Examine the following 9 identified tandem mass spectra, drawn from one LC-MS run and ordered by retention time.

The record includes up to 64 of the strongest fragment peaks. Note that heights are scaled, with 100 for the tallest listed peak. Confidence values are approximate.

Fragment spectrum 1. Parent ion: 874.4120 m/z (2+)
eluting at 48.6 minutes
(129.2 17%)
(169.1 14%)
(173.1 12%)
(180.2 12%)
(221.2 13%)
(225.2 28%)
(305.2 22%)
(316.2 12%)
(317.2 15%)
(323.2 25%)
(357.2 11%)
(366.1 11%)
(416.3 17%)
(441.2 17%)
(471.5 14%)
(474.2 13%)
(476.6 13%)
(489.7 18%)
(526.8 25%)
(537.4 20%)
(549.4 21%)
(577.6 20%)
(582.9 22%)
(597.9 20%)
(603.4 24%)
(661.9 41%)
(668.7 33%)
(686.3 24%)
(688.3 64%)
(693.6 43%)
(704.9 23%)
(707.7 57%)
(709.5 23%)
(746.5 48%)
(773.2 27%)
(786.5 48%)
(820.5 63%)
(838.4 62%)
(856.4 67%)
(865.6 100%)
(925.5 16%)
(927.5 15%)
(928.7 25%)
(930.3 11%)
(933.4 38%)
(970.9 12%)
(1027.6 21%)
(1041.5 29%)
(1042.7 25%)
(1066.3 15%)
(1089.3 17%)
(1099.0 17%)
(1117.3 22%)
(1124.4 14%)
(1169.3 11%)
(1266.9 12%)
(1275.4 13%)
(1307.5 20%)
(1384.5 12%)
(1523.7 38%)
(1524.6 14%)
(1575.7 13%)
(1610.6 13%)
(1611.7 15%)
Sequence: HSSEC[Carbamidomethyl]TLILTEGDSAK (probable, 90%)
Intensity explained: 31% | Protein match: DNA topoisomerase 2 (top2b, Q1LUT2) | Precursor neutral mass: 1746.809 Da
Peak assignments:
(129.2 17%) (y1-H2O)
(169.1 14%) (unknown)
(173.1 12%) (unknown)
(180.2 12%) (unknown)
(221.2 13%) (unknown)
(225.2 28%) (b2)
(305.2 22%) (y3)
(316.2 12%) (unknown)
(317.2 15%) (unknown)
(323.2 25%) (unknown)
(357.2 11%) (unknown)
(366.1 11%) (unknown)
(416.3 17%) (unknown)
(441.2 17%) (b4)
(471.5 14%) (unknown)
(474.2 13%) (unknown)
(476.6 13%) (unknown)
(489.7 18%) (unknown)
(526.8 25%) (unknown)
(537.4 20%) (unknown)
(549.4 21%) (unknown)
(577.6 20%) (unknown)
(582.9 22%) (unknown)
(597.9 20%) (unknown)
(603.4 24%) (unknown)
(661.9 41%) (unknown)
(668.7 33%) (unknown)
(686.3 24%) (unknown)
(688.3 64%) (unknown)
(693.6 43%) (unknown)
(704.9 23%) (unknown)
(707.7 57%) (y7)
(709.5 23%) (unknown)
(746.5 48%) (unknown)
(773.2 27%) (unknown)
(786.5 48%) (unknown)
(820.5 63%) (y8)
(838.4 62%) (unknown)
(856.4 67%) (unknown)
(865.6 100%) (precursor-H2O++)
(925.5 16%) (unknown)
(927.5 15%) (unknown)
(928.7 25%) (b8)
(930.3 11%) (unknown)
(933.4 38%) (y9)
(970.9 12%) (unknown)
(1027.6 21%) (unknown)
(1041.5 29%) (b9)
(1042.7 25%) (unknown)
(1066.3 15%) (unknown)
(1089.3 17%) (unknown)
(1099.0 17%) (unknown)
(1117.3 22%) (unknown)
(1124.4 14%) (unknown)
(1169.3 11%) (unknown)
(1266.9 12%) (unknown)
(1275.4 13%) (unknown)
(1307.5 20%) (y12)
(1384.5 12%) (unknown)
(1523.7 38%) (y14)
(1524.6 14%) (y14 13C)
(1575.7 13%) (unknown)
(1610.6 13%) (y15)
(1611.7 15%) (y15 13C)

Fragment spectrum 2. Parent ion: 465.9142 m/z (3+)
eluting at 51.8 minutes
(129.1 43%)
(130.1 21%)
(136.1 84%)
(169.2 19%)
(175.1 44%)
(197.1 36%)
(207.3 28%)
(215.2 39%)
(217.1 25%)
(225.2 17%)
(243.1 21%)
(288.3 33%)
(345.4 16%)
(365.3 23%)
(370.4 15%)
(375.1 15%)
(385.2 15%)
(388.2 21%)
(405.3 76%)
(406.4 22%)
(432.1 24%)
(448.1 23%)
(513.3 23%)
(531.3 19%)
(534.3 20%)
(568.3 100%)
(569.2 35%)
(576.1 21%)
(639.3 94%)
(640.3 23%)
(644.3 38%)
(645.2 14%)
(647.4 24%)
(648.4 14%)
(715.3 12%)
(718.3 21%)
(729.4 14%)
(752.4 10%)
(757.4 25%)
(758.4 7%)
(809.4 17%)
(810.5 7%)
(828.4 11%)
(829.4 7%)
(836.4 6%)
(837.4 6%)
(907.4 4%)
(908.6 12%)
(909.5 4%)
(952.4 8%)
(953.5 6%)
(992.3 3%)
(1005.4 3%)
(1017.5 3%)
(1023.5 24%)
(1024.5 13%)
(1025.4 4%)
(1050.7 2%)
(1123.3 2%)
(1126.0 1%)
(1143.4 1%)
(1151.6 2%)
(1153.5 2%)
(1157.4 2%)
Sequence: IMKDVGLAYTER (confident, 99%)
Intensity explained: 55% | Precursor neutral mass: 1394.721 Da
Peak assignments:
(129.1 43%) (unknown)
(130.1 21%) (unknown)
(136.1 84%) (imm Y)
(169.2 19%) (unknown)
(175.1 44%) (y1)
(197.1 36%) (unknown)
(207.3 28%) (unknown)
(215.2 39%) (unknown)
(217.1 25%) (a2)
(225.2 17%) (unknown)
(243.1 21%) (unknown)
(288.3 33%) (unknown)
(345.4 16%) (unknown)
(365.3 23%) (unknown)
(370.4 15%) (b7-H2O++)
(375.1 15%) (unknown)
(385.2 15%) (unknown)
(388.2 21%) (y3-NH3)
(405.3 76%) (y3 or y7++)
(406.4 22%) (unknown)
(432.1 24%) (unknown)
(448.1 23%) (unknown)
(513.3 23%) (unknown)
(531.3 19%) (unknown)
(534.3 20%) (unknown)
(568.3 100%) (y4)
(569.2 35%) (y4 13C)
(576.1 21%) (y10++)
(639.3 94%) (y5)
(640.3 23%) (y5 13C)
(644.3 38%) (b6)
(645.2 14%) (b6 13C)
(647.4 24%) (unknown)
(648.4 14%) (unknown)
(715.3 12%) (unknown)
(718.3 21%) (unknown)
(729.4 14%) (unknown)
(752.4 10%) (y6)
(757.4 25%) (b7)
(758.4 7%) (b7 13C)
(809.4 17%) (y7)
(810.5 7%) (unknown)
(828.4 11%) (b8)
(829.4 7%) (b8 13C)
(836.4 6%) (unknown)
(837.4 6%) (unknown)
(907.4 4%) (unknown)
(908.6 12%) (y8)
(909.5 4%) (y8 13C)
(952.4 8%) (unknown)
(953.5 6%) (unknown)
(992.3 3%) (unknown)
(1005.4 3%) (y9-H2O)
(1017.5 3%) (unknown)
(1023.5 24%) (y9)
(1024.5 13%) (y9 13C)
(1025.4 4%) (unknown)
(1050.7 2%) (unknown)
(1123.3 2%) (unknown)
(1126.0 1%) (unknown)
(1143.4 1%) (unknown)
(1151.6 2%) (y10)
(1153.5 2%) (unknown)
(1157.4 2%) (unknown)

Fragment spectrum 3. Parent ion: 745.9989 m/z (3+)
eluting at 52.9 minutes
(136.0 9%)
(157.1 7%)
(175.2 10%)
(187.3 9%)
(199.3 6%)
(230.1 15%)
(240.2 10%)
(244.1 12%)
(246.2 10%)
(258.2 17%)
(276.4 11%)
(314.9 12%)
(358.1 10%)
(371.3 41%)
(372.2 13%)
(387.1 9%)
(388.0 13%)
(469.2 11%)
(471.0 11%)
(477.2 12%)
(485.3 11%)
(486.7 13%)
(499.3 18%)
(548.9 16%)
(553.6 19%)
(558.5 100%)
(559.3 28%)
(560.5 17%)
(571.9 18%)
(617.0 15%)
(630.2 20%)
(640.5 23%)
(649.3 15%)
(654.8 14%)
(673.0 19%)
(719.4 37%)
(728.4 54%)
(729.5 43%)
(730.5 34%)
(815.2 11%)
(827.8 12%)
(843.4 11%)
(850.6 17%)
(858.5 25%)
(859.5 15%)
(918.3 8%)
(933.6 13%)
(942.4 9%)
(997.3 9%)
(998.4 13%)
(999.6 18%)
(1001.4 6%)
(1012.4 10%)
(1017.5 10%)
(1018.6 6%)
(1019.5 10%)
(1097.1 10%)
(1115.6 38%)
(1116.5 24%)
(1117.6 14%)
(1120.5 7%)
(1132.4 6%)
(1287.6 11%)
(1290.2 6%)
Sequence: VSAENEYGVGDPC[Carbamidomethyl]ETEQPVR (confident, 99%)
Intensity explained: 41% | Protein match: Titin isoform X1 (ttn.2, A0AC58GHF7) | Precursor neutral mass: 2234.975 Da
Peak assignments:
(136.0 9%) (imm Y)
(157.1 7%) (y1-H2O)
(175.2 10%) (y1)
(187.3 9%) (b2)
(199.3 6%) (unknown)
(230.1 15%) (unknown)
(240.2 10%) (b3-H2O)
(244.1 12%) (unknown)
(246.2 10%) (unknown)
(258.2 17%) (b3)
(276.4 11%) (unknown)
(314.9 12%) (y5++)
(358.1 10%) (unknown)
(371.3 41%) (y3)
(372.2 13%) (y3 13C)
(387.1 9%) (unknown)
(388.0 13%) (unknown)
(469.2 11%) (unknown)
(471.0 11%) (unknown)
(477.2 12%) (unknown)
(485.3 11%) (unknown)
(486.7 13%) (unknown)
(499.3 18%) (y4)
(548.9 16%) (unknown)
(553.6 19%) (unknown)
(558.5 100%) (y9++)
(559.3 28%) (unknown)
(560.5 17%) (unknown)
(571.9 18%) (unknown)
(617.0 15%) (unknown)
(630.2 20%) (b6)
(640.5 23%) (unknown)
(649.3 15%) (unknown)
(654.8 14%) (unknown)
(673.0 19%) (unknown)
(719.4 37%) (unknown)
(728.4 54%) (unknown)
(729.5 43%) (y6)
(730.5 34%) (unknown)
(815.2 11%) (unknown)
(827.8 12%) (unknown)
(843.4 11%) (unknown)
(850.6 17%) (unknown)
(858.5 25%) (y7)
(859.5 15%) (y7 13C)
(918.3 8%) (unknown)
(933.6 13%) (b17++)
(942.4 9%) (unknown)
(997.3 9%) (unknown)
(998.4 13%) (unknown)
(999.6 18%) (unknown)
(1001.4 6%) (y8-NH3)
(1012.4 10%) (unknown)
(1017.5 10%) (unknown)
(1018.6 6%) (y8)
(1019.5 10%) (unknown)
(1097.1 10%) (unknown)
(1115.6 38%) (y9)
(1116.5 24%) (y9 13C)
(1117.6 14%) (unknown)
(1120.5 7%) (unknown)
(1132.4 6%) (unknown)
(1287.6 11%) (y11)
(1290.2 6%) (unknown)

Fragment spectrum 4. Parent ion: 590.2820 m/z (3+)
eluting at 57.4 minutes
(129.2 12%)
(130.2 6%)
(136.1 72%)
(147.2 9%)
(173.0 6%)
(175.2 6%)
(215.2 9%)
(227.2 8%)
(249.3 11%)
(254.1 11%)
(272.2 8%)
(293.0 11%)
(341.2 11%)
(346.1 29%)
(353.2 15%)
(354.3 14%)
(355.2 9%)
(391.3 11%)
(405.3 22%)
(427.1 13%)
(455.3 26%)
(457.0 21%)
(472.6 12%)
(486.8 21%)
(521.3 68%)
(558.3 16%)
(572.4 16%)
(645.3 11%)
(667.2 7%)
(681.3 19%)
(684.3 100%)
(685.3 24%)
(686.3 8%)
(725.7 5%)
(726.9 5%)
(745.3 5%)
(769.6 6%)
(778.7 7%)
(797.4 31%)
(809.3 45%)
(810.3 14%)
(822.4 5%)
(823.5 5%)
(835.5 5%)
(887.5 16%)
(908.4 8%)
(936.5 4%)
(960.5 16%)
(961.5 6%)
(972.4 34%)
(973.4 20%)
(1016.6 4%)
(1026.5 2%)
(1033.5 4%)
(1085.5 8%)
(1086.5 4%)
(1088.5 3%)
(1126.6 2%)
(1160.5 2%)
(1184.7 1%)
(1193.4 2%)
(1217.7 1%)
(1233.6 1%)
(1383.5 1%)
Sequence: M[Oxidation]HGLPEQYLYGTSTR (confident, 99%)
Intensity explained: 66% | Protein match: DNA topoisomerase 2 (top2b, Q1LUT2) | Precursor neutral mass: 1767.824 Da
Peak assignments:
(129.2 12%) (unknown)
(130.2 6%) (unknown)
(136.1 72%) (imm Y)
(147.2 9%) (unknown)
(173.0 6%) (unknown)
(175.2 6%) (y1)
(215.2 9%) (unknown)
(227.2 8%) (unknown)
(249.3 11%) (unknown)
(254.1 11%) (unknown)
(272.2 8%) (unknown)
(293.0 11%) (unknown)
(341.2 11%) (b6++)
(346.1 29%) (y3-NH3)
(353.2 15%) (unknown)
(354.3 14%) (unknown)
(355.2 9%) (unknown)
(391.3 11%) (unknown)
(405.3 22%) (b7++)
(427.1 13%) (a4)
(455.3 26%) (b4)
(457.0 21%) (unknown)
(472.6 12%) (unknown)
(486.8 21%) (b8++)
(521.3 68%) (y5)
(558.3 16%) (unknown)
(572.4 16%) (unknown)
(645.3 11%) (unknown)
(667.2 7%) (y6-NH3)
(681.3 19%) (b6)
(684.3 100%) (y6)
(685.3 24%) (y6 13C)
(686.3 8%) (unknown)
(725.7 5%) (unknown)
(726.9 5%) (unknown)
(745.3 5%) (unknown)
(769.6 6%) (unknown)
(778.7 7%) (unknown)
(797.4 31%) (y7)
(809.3 45%) (b7)
(810.3 14%) (b7 13C)
(822.4 5%) (unknown)
(823.5 5%) (unknown)
(835.5 5%) (unknown)
(887.5 16%) (unknown)
(908.4 8%) (unknown)
(936.5 4%) (unknown)
(960.5 16%) (y8)
(961.5 6%) (y8 13C)
(972.4 34%) (b8)
(973.4 20%) (b8 13C)
(1016.6 4%) (unknown)
(1026.5 2%) (unknown)
(1033.5 4%) (unknown)
(1085.5 8%) (b9)
(1086.5 4%) (b9 13C)
(1088.5 3%) (y9)
(1126.6 2%) (unknown)
(1160.5 2%) (unknown)
(1184.7 1%) (unknown)
(1193.4 2%) (unknown)
(1217.7 1%) (y10)
(1233.6 1%) (unknown)
(1383.5 1%) (unknown)

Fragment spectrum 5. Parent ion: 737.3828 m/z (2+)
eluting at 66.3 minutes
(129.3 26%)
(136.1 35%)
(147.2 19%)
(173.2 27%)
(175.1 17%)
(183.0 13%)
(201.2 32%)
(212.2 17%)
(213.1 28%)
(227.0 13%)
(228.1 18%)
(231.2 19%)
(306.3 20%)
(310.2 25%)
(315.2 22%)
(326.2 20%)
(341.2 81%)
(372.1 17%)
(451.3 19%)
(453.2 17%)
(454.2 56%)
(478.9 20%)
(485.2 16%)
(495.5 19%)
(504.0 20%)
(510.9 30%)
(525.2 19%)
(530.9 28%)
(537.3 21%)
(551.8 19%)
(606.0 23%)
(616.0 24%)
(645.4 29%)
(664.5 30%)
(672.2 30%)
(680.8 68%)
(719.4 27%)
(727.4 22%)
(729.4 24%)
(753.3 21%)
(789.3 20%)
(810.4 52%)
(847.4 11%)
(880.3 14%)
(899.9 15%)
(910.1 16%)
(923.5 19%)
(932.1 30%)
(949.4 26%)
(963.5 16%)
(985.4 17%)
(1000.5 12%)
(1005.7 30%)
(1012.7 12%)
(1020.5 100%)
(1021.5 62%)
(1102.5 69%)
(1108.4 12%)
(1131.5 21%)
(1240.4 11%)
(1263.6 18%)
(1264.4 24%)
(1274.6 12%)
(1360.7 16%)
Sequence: LPDQPIGLDSQYK (confident, 99%)
Intensity explained: 38% | Protein match: Origin recognition complex subunit 4 (orc4, F1QRE0) | Precursor neutral mass: 1472.751 Da
Peak assignments:
(129.3 26%) (unknown)
(136.1 35%) (imm Y)
(147.2 19%) (y1)
(173.2 27%) (unknown)
(175.1 17%) (unknown)
(183.0 13%) (unknown)
(201.2 32%) (unknown)
(212.2 17%) (unknown)
(213.1 28%) (unknown)
(227.0 13%) (unknown)
(228.1 18%) (unknown)
(231.2 19%) (unknown)
(306.3 20%) (unknown)
(310.2 25%) (y2)
(315.2 22%) (unknown)
(326.2 20%) (b3)
(341.2 81%) (unknown)
(372.1 17%) (unknown)
(451.3 19%) (unknown)
(453.2 17%) (unknown)
(454.2 56%) (b4)
(478.9 20%) (unknown)
(485.2 16%) (unknown)
(495.5 19%) (unknown)
(504.0 20%) (unknown)
(510.9 30%) (y9++)
(525.2 19%) (y4)
(530.9 28%) (unknown)
(537.3 21%) (unknown)
(551.8 19%) (unknown)
(606.0 23%) (unknown)
(616.0 24%) (unknown)
(645.4 29%) (unknown)
(664.5 30%) (b6)
(672.2 30%) (unknown)
(680.8 68%) (y12++)
(719.4 27%) (unknown)
(727.4 22%) (unknown)
(729.4 24%) (unknown)
(753.3 21%) (y6)
(789.3 20%) (unknown)
(810.4 52%) (y7)
(847.4 11%) (unknown)
(880.3 14%) (unknown)
(899.9 15%) (unknown)
(910.1 16%) (unknown)
(923.5 19%) (y8)
(932.1 30%) (unknown)
(949.4 26%) (b9)
(963.5 16%) (unknown)
(985.4 17%) (unknown)
(1000.5 12%) (unknown)
(1005.7 30%) (unknown)
(1012.7 12%) (unknown)
(1020.5 100%) (y9)
(1021.5 62%) (y9 13C)
(1102.5 69%) (unknown)
(1108.4 12%) (unknown)
(1131.5 21%) (y10-NH3)
(1240.4 11%) (unknown)
(1263.6 18%) (y11)
(1264.4 24%) (unknown)
(1274.6 12%) (unknown)
(1360.7 16%) (y12)

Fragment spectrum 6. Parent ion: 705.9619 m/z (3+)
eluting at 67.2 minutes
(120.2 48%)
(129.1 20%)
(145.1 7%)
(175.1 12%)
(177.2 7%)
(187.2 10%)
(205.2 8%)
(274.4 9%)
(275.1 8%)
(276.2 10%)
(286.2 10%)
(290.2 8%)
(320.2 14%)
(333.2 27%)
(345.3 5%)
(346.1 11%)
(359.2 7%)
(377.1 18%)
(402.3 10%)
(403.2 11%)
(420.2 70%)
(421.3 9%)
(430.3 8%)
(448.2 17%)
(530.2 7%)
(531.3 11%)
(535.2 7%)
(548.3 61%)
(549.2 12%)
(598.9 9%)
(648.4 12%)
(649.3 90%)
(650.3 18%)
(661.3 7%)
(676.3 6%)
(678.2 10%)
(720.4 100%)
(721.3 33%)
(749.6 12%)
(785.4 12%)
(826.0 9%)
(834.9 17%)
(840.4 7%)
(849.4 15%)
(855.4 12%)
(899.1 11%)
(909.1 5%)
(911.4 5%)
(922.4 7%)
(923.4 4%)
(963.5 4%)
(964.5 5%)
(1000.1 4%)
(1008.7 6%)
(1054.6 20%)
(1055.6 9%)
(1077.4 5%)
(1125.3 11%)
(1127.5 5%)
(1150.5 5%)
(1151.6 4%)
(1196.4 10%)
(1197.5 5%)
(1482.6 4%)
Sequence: M[Oxidation]ATQSDLMELEMAM[Oxidation]DPDR (probable, 85%); other (unlikely, 15%)
Intensity explained: 46% | Protein match: Catenin beta-1 (ctnnb1, F1QGH7) | Precursor neutral mass: 2114.864 Da
Peak assignments:
(120.2 48%) (a1)
(129.1 20%) (unknown)
(145.1 7%) (unknown)
(175.1 12%) (y1)
(177.2 7%) (unknown)
(187.2 10%) (unknown)
(205.2 8%) (unknown)
(274.4 9%) (unknown)
(275.1 8%) (unknown)
(276.2 10%) (unknown)
(286.2 10%) (unknown)
(290.2 8%) (y2)
(320.2 14%) (b3)
(333.2 27%) (unknown)
(345.3 5%) (unknown)
(346.1 11%) (unknown)
(359.2 7%) (unknown)
(377.1 18%) (unknown)
(402.3 10%) (unknown)
(403.2 11%) (unknown)
(420.2 70%) (a4)
(421.3 9%) (unknown)
(430.3 8%) (b4-H2O)
(448.2 17%) (b4)
(530.2 7%) (unknown)
(531.3 11%) (unknown)
(535.2 7%) (b5)
(548.3 61%) (unknown)
(549.2 12%) (unknown)
(598.9 9%) (unknown)
(648.4 12%) (unknown)
(649.3 90%) (y5)
(650.3 18%) (unknown)
(661.3 7%) (unknown)
(676.3 6%) (unknown)
(678.2 10%) (unknown)
(720.4 100%) (y6)
(721.3 33%) (y6 13C)
(749.6 12%) (unknown)
(785.4 12%) (unknown)
(826.0 9%) (y14-H2O++)
(834.9 17%) (y14++)
(840.4 7%) (unknown)
(849.4 15%) (unknown)
(855.4 12%) (unknown)
(899.1 11%) (y15++)
(909.1 5%) (unknown)
(911.4 5%) (unknown)
(922.4 7%) (unknown)
(923.4 4%) (unknown)
(963.5 4%) (unknown)
(964.5 5%) (unknown)
(1000.1 4%) (unknown)
(1008.7 6%) (unknown)
(1054.6 20%) (unknown)
(1055.6 9%) (unknown)
(1077.4 5%) (unknown)
(1125.3 11%) (unknown)
(1127.5 5%) (unknown)
(1150.5 5%) (unknown)
(1151.6 4%) (unknown)
(1196.4 10%) (unknown)
(1197.5 5%) (unknown)
(1482.6 4%) (unknown)

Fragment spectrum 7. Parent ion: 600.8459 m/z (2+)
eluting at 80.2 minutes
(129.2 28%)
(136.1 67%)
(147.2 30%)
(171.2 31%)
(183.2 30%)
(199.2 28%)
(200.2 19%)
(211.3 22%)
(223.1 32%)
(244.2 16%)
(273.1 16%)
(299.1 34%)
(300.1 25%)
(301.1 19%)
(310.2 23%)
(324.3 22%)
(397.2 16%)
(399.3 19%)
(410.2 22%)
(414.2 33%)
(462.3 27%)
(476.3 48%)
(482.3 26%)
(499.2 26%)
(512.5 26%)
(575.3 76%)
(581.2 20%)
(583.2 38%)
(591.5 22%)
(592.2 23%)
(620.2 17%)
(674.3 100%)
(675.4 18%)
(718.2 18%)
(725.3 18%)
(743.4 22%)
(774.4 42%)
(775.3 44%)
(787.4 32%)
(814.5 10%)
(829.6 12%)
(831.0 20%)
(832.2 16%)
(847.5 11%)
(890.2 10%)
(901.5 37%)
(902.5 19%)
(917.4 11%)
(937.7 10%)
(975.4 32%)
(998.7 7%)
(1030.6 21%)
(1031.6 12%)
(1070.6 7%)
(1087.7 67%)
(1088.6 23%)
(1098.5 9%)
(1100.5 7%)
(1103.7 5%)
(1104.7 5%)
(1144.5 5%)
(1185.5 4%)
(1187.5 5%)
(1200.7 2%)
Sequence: LGENLVVSLEK (confident, 99%)
Intensity explained: 40% | Protein match: CD166 antigen homolog A (alcama, Q90460) | Precursor neutral mass: 1199.677 Da
Peak assignments:
(129.2 28%) (y1-H2O)
(136.1 67%) (unknown)
(147.2 30%) (y1)
(171.2 31%) (b2)
(183.2 30%) (unknown)
(199.2 28%) (unknown)
(200.2 19%) (unknown)
(211.3 22%) (unknown)
(223.1 32%) (unknown)
(244.2 16%) (unknown)
(273.1 16%) (unknown)
(299.1 34%) (unknown)
(300.1 25%) (unknown)
(301.1 19%) (unknown)
(310.2 23%) (unknown)
(324.3 22%) (unknown)
(397.2 16%) (b4-NH3)
(399.3 19%) (unknown)
(410.2 22%) (unknown)
(414.2 33%) (b4)
(462.3 27%) (unknown)
(476.3 48%) (y4)
(482.3 26%) (unknown)
(499.2 26%) (unknown)
(512.5 26%) (unknown)
(575.3 76%) (y5)
(581.2 20%) (unknown)
(583.2 38%) (unknown)
(591.5 22%) (unknown)
(592.2 23%) (unknown)
(620.2 17%) (unknown)
(674.3 100%) (y6)
(675.4 18%) (y6 13C)
(718.2 18%) (unknown)
(725.3 18%) (b7)
(743.4 22%) (unknown)
(774.4 42%) (unknown)
(775.3 44%) (unknown)
(787.4 32%) (y7)
(814.5 10%) (unknown)
(829.6 12%) (unknown)
(831.0 20%) (unknown)
(832.2 16%) (unknown)
(847.5 11%) (unknown)
(890.2 10%) (unknown)
(901.5 37%) (y8)
(902.5 19%) (y8 13C)
(917.4 11%) (unknown)
(937.7 10%) (unknown)
(975.4 32%) (unknown)
(998.7 7%) (unknown)
(1030.6 21%) (y9)
(1031.6 12%) (y9 13C)
(1070.6 7%) (y10-NH3)
(1087.7 67%) (y10)
(1088.6 23%) (y10 13C)
(1098.5 9%) (unknown)
(1100.5 7%) (unknown)
(1103.7 5%) (unknown)
(1104.7 5%) (unknown)
(1144.5 5%) (unknown)
(1185.5 4%) (unknown)
(1187.5 5%) (unknown)
(1200.7 2%) (unknown)

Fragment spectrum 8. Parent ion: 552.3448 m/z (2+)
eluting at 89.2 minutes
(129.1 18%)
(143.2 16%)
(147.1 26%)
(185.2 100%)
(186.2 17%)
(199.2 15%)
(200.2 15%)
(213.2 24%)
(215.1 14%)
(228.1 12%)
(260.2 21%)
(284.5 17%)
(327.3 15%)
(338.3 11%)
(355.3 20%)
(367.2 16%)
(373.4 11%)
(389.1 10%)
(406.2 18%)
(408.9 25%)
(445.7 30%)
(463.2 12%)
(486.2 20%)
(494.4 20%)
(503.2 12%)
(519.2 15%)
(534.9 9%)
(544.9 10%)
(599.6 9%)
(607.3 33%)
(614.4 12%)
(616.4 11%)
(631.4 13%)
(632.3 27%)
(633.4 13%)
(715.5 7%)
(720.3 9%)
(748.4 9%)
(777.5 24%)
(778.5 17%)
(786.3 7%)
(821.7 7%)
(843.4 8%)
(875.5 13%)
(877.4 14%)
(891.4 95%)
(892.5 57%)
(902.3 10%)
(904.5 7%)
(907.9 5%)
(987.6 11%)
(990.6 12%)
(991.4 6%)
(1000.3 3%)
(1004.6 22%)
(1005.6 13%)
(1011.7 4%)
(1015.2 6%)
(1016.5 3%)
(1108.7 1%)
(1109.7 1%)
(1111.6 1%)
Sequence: VLNYQILLK (confident, 99%)
Intensity explained: 46% | Protein match: HEAT repeat-containing protein 1 (heatr1, Q7SY48) | Precursor neutral mass: 1102.675 Da
Peak assignments:
(129.1 18%) (y1-H2O)
(143.2 16%) (unknown)
(147.1 26%) (y1)
(185.2 100%) (a2)
(186.2 17%) (unknown)
(199.2 15%) (unknown)
(200.2 15%) (unknown)
(213.2 24%) (b2)
(215.1 14%) (unknown)
(228.1 12%) (unknown)
(260.2 21%) (y2)
(284.5 17%) (unknown)
(327.3 15%) (b3)
(338.3 11%) (unknown)
(355.3 20%) (y3-H2O)
(367.2 16%) (unknown)
(373.4 11%) (unknown)
(389.1 10%) (unknown)
(406.2 18%) (unknown)
(408.9 25%) (unknown)
(445.7 30%) (unknown)
(463.2 12%) (unknown)
(486.2 20%) (y4)
(494.4 20%) (unknown)
(503.2 12%) (unknown)
(519.2 15%) (unknown)
(534.9 9%) (unknown)
(544.9 10%) (unknown)
(599.6 9%) (unknown)
(607.3 33%) (unknown)
(614.4 12%) (y5)
(616.4 11%) (unknown)
(631.4 13%) (unknown)
(632.3 27%) (unknown)
(633.4 13%) (unknown)
(715.5 7%) (unknown)
(720.3 9%) (unknown)
(748.4 9%) (unknown)
(777.5 24%) (y6)
(778.5 17%) (unknown)
(786.3 7%) (unknown)
(821.7 7%) (unknown)
(843.4 8%) (unknown)
(875.5 13%) (unknown)
(877.4 14%) (unknown)
(891.4 95%) (y7)
(892.5 57%) (y7 13C)
(902.3 10%) (unknown)
(904.5 7%) (unknown)
(907.9 5%) (unknown)
(987.6 11%) (y8-NH3)
(990.6 12%) (unknown)
(991.4 6%) (unknown)
(1000.3 3%) (unknown)
(1004.6 22%) (y8)
(1005.6 13%) (y8 13C)
(1011.7 4%) (unknown)
(1015.2 6%) (unknown)
(1016.5 3%) (unknown)
(1108.7 1%) (unknown)
(1109.7 1%) (unknown)
(1111.6 1%) (unknown)

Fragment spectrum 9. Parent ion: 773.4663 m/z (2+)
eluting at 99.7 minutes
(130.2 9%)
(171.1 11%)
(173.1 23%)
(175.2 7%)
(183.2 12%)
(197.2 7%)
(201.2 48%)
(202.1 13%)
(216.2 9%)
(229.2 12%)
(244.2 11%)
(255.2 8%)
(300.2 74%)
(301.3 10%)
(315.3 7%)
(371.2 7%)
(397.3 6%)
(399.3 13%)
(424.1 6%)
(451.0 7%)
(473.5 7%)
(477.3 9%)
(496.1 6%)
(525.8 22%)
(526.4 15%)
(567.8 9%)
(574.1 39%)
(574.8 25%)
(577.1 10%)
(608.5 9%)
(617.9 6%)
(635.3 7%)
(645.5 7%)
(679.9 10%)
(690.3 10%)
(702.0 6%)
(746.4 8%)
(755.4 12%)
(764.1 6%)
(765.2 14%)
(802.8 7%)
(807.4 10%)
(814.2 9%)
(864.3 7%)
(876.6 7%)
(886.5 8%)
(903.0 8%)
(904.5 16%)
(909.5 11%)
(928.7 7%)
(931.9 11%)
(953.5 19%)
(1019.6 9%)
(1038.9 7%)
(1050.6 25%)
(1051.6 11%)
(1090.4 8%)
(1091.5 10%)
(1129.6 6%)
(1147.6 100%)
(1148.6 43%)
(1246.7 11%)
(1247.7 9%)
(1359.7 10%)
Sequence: TVVVPPPGVELTLPK (confident, 99%)
Intensity explained: 55% | Protein match: Polyamine deacetylase HDAC10 (hdac10, F1QCV2) | Precursor neutral mass: 1544.918 Da
Peak assignments:
(130.2 9%) (y1-NH3)
(171.1 11%) (unknown)
(173.1 23%) (a2)
(175.2 7%) (unknown)
(183.2 12%) (b2-H2O)
(197.2 7%) (unknown)
(201.2 48%) (b2)
(202.1 13%) (unknown)
(216.2 9%) (unknown)
(229.2 12%) (unknown)
(244.2 11%) (y2)
(255.2 8%) (unknown)
(300.2 74%) (b3)
(301.3 10%) (unknown)
(315.3 7%) (unknown)
(371.2 7%) (a4)
(397.3 6%) (unknown)
(399.3 13%) (b4)
(424.1 6%) (unknown)
(451.0 7%) (unknown)
(473.5 7%) (unknown)
(477.3 9%) (y9++)
(496.1 6%) (unknown)
(525.8 22%) (y10++)
(526.4 15%) (unknown)
(567.8 9%) (unknown)
(574.1 39%) (y11++)
(574.8 25%) (unknown)
(577.1 10%) (unknown)
(608.5 9%) (unknown)
(617.9 6%) (unknown)
(635.3 7%) (unknown)
(645.5 7%) (unknown)
(679.9 10%) (unknown)
(690.3 10%) (b7)
(702.0 6%) (unknown)
(746.4 8%) (unknown)
(755.4 12%) (unknown)
(764.1 6%) (unknown)
(765.2 14%) (unknown)
(802.8 7%) (unknown)
(807.4 10%) (unknown)
(814.2 9%) (unknown)
(864.3 7%) (unknown)
(876.6 7%) (unknown)
(886.5 8%) (unknown)
(903.0 8%) (unknown)
(904.5 16%) (unknown)
(909.5 11%) (unknown)
(928.7 7%) (unknown)
(931.9 11%) (unknown)
(953.5 19%) (y9)
(1019.6 9%) (unknown)
(1038.9 7%) (unknown)
(1050.6 25%) (y10)
(1051.6 11%) (y10 13C)
(1090.4 8%) (unknown)
(1091.5 10%) (unknown)
(1129.6 6%) (y11-H2O)
(1147.6 100%) (y11)
(1148.6 43%) (y11 13C)
(1246.7 11%) (y12)
(1247.7 9%) (y12 13C)
(1359.7 10%) (unknown)

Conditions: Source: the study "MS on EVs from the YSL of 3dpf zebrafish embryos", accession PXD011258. Derived from Danio rerio. Experimental condition: material: extracellular vesicles. Proteins were digested with trypsin. Which instrument and fragmentation? LTQ Orbitrap and HCD. MS2 resolution: low (0.5 m/z tolerance).